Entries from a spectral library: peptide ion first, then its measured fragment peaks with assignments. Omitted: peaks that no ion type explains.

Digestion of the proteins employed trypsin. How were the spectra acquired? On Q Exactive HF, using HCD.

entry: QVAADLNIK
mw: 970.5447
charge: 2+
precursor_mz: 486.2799
mz: [129.102, 130.086, 143.081, 143.117, 147.113, 171.113, 200.139, 210.124, 211.107, 228.134, 242.150, 242.185, 258.109, 260.197, 281.161, 282.144, 299.170, 343.163, 352.199, 353.184, 357.212, 370.215, 374.241, 414.200, 467.225, 468.214, 477.276, 580.306, 598.323, 602.350, 673.391, 694.353, 744.424, 843.499]
i: [38, 26, 13, 8, 52, 6, 59, 22, 8, 25, 6, 9, 20, 48, 10, 23, 7, 18, 8, 5, 15, 6, 22, 11, 29, 14, 44, 24, 11, 67, 51, 44, 100, 5]
annotation: ["y(1)-H2O", "y(1)-NH3", "internal AA", "internal VA-CO", "y(1)", "internal VA", "a(2)", "b(2)-H2O", "b(2)-NH3", "b(2)", "internal VAA", "y(2)-H2O", "internal AAD", "y(2)", "b(3)-H2O", "b(3)-NH3", "b(3)", "internal DLN", "b(4)-H2O", "b(4)-NH3", "y(3)-NH3", "b(4)", "y(3)", "internal ADLN", "b(5)-H2O", "b(5)-NH3", "parent-H2O²⁺", "b(6)-H2O", "b(6)", "y(5)", "y(6)", "b(7)-H2O", "y(7)", "y(8)"]
Chance of being right: 0.99

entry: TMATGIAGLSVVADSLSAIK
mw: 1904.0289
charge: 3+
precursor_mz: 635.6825
mz: [130.086, 143.117, 147.112, 171.113, 173.092, 201.124, 205.100, 233.096, 260.196, 272.161, 331.233, 418.267, 557.277, 618.382, 628.314, 646.318, 703.346, 733.411, 786.430, 804.447, 885.448, 903.516, 1002.589, 1089.617]
i: [11, 15, 22, 7, 8, 11, 43, 35, 11, 8, 13, 26, 8, 28, 9, 16, 16, 50, 11, 100, 15, 64, 16, 20]
annotation: ["y(1)-NH3", "internal GI-CO", "y(1)", "internal GI", "internal AT", "y(4)-NH3²⁺", "a(2)", "b(2)", "y(2)", "internal TGI", "y(3)", "y(4)", "b(6)-H2O", "y(6)", "b(7)-H2O", "b(7)", "b(8)", "y(7)", "y(8)-H2O", "y(8)", "b(10)-H2O", "y(9)", "y(10)", "y(11)"]
Chance of being right: 0.99

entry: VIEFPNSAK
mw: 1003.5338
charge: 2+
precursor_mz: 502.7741
mz: [120.081, 129.102, 130.086, 147.113, 185.165, 201.123, 212.103, 213.160, 215.138, 218.151, 243.134, 245.127, 249.123, 258.642, 273.119, 277.119, 281.125, 287.173, 299.134, 305.182, 342.204, 370.172, 388.184, 402.200, 419.226, 446.204, 498.268, 499.254, 516.278, 645.338, 646.323, 663.346, 774.376, 792.388, 905.477]
i: [4, 7, 2, 8, 100, 2, 12, 31, 8, 2, 9, 1, 4, 3, 1, 3, 5, 2, 13, 13, 6, 10, 3, 3, 5, 2, 6, 8, 87, 5, 3, 40, 20, 57, 10]
annotation: ["imm(F)", "y(1)-H2O", "y(1)-NH3", "y(1)", "a(2)", "y(2)-NH3", "internal PN", "b(2)", "internal IE-CO", "y(2)", "internal IE", "internal FP", "internal EF-CO", "y(5)²⁺", "internal NSA", "internal EF", "internal PNS-H2O", "y(3)-H2O", "internal PNS", "y(3)", "b(3)", "internal PNSA", "y(7)-NH3²⁺", "y(4)-NH3", "y(4)", "internal FPNS", "y(5)-H2O", "y(5)-NH3", "y(5)", "y(6)-H2O", "y(6)-NH3", "y(6)", "y(7)-H2O", "y(7)", "y(8)"]
Chance of being right: 0.99

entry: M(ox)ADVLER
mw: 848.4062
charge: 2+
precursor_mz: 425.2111
mz: [155.081, 175.119, 191.085, 219.079, 270.108, 287.135, 304.161, 334.104, 393.208, 417.245, 516.313, 631.340, 702.379]
i: [31, 91, 68, 26, 18, 15, 46, 17, 54, 61, 85, 100, 51]
annotation: ["b(2)-CH4SO", "y(1)", "a(2)", "b(2)", "b(3)-CH4SO", "y(2)-NH3", "y(2)", "b(3)", "parent-CH4SO²⁺", "y(3)", "y(4)", "y(5)", "y(6)"]
Chance of being right: 0.99